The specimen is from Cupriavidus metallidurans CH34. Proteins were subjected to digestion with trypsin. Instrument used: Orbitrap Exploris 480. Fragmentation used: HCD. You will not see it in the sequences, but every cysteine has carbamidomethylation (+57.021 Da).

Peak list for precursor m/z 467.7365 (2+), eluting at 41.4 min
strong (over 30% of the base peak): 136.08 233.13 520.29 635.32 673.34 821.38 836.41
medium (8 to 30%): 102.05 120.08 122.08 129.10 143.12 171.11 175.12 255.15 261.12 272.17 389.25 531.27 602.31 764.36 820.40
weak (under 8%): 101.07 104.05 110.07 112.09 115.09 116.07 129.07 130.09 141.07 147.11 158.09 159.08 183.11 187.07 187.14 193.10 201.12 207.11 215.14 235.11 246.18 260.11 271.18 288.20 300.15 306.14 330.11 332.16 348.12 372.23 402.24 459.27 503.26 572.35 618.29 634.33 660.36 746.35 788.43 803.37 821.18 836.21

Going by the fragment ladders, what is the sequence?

Given a precursor m/z of 467.7365 and a charge of 2+, the neutral mass equals 933.458 Da.

The y series goes from the C-terminus, and its starting value is water plus a proton (19.018):
y1 175.12: +156.10 = R
y2 288.20: +113.08 = L/I
y3 389.25: +101.05 = T
y4 520.29: +131.04 = M
y5 635.32: +115.03 = tentatively D
y6 764.36: +129.04 = E
y7 821.38: +57.02 = G
From the last y ion to the intact peptide (MH+): 113.09 = L/I

b ions read from the N-terminal end; the starting point is a proton (1.007):
b2 171.11: +170.10 = possibly A + V, or G + L/I
b3 300.15: +129.04 = E

The steps fix LGE[115.03 Da]MTLR, where a mass stands for residues that they leave open. Leu and Ile weigh the same, so both are written L.

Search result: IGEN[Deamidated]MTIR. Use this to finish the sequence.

115.03: N[Deamidated], 115.027 by calculation
Total: 933.459 Da calculated, 933.458 Da from the precursor.

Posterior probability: 99%
Ion assignments:
102.05  imm E
104.05  imm M
112.09  imm R-NH3
143.12  a2
158.09  y1-NH3
159.08  internal-GE-CO
171.11  b2
175.12  y1
187.07  internal-GE
187.14  internal-TI-CO
215.14  internal-TI
271.18  y2-NH3
288.20  y2
300.15  b3
330.11  internal-N[Deamidated]MT-H2O
348.12  internal-N[Deamidated]MT
372.23  y3-NH3
389.25  y3
503.26  y4-NH3
520.29  y4
618.29  y5-NH3
635.32  y5
746.35  y6-H2O
764.36  y6
803.37  y7-H2O
821.38  y7